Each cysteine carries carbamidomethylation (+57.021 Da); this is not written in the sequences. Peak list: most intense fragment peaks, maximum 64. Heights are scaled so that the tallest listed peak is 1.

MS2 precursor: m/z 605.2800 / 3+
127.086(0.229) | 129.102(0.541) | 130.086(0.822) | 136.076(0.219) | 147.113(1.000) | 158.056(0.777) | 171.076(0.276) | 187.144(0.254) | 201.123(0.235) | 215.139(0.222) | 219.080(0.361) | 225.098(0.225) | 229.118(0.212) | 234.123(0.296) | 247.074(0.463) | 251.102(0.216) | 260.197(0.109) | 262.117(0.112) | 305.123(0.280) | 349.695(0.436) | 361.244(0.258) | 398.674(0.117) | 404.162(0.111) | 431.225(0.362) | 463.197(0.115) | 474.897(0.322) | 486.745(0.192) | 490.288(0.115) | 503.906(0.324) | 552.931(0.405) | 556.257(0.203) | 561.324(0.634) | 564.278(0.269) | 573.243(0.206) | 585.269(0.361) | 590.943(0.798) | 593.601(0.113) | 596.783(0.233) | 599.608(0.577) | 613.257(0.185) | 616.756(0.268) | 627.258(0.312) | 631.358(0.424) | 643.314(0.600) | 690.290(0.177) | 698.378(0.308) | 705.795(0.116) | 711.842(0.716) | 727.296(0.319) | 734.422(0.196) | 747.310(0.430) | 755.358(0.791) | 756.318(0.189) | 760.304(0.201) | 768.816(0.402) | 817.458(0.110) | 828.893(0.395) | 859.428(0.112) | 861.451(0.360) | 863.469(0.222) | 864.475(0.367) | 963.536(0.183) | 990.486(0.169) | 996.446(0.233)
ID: (carb)-NFSHGTHEYHAETIK (99%)
PTMs: carbamylation on the N-terminus
Elemental formula: C79H112N24O26
Mass error: +0.1 ppm
Explained intensity: 62%
Bonds covered: 13 of 14
From protein: Pyruvate kinase PKM (PKM, P14618)
Position in protein: 75-89
Species: Homo sapiens
Residues the ladder does not order: G5-T6
Fragment assignments:
147.113 y1
260.197 y2
361.244 y3
490.288 y4
561.324 y5
698.378 y6
349.695 y6^2
861.451 y7
431.225 y7^2
990.486 y8
564.278 y9^2
643.314 y11^2
711.842 y12^2
474.897 y12^3
755.358 y13^2
503.906 y13^3
828.893 y14^2
552.931 y14^3
158.056 b1
305.123 b2
627.258 b10^2
727.296 b12^2
129.102 y1-H2O
130.086 y1-NH3
486.745 y8-H2O^2
404.162 b7-NH3^2
768.816 b13-H2O^2
599.608 p-NH3^3
187.144 TI-CO internal
215.139 TI internal
225.098 SH internal
136.076 Imm-Y

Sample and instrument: Sampled organism(s): Homo sapiens. Sample conditions: strain: HCA2-hTert; material: primary fibroblasts; genotype: wild type; treatment: heavy SILAC labeling (13C6 Arg, 13C6 Lys); time: 4 days of labeling; medium: SILAC MEM with 15% dialyzed FBS; setting: confluent quiescent culture; fraction: 3. These are HCD spectra.